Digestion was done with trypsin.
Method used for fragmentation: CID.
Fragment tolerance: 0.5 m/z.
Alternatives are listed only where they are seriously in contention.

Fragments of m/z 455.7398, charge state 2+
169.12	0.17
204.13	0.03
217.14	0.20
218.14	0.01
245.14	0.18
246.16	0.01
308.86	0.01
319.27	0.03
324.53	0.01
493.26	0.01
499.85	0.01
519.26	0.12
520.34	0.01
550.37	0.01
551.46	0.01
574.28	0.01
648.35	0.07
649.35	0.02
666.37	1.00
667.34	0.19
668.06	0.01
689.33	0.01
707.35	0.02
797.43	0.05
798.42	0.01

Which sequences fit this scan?
LMFTVDGK
Est. probability: 0.99
Competing matches: none close

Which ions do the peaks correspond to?
m/z 204.13: y2
m/z 217.14: a2
m/z 245.14: b2
m/z 319.27: y3
m/z 493.26: b4
m/z 519.26: y5
m/z 520.34: y5 isotope
m/z 648.35: y6-18
m/z 666.37: y6
m/z 667.34: y6 isotope
m/z 707.35: b6
m/z 797.43: y7
m/z 798.42: y7 isotope

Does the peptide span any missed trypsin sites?
None were missed.

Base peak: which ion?
Ion: y6. m/z: 666.37. Corresponds to the last 6 residues (FTVDGK), charge 1+.

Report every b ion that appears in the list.
b2, b4 and b6.

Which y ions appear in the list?
y2, y3, y5, y6 and y7.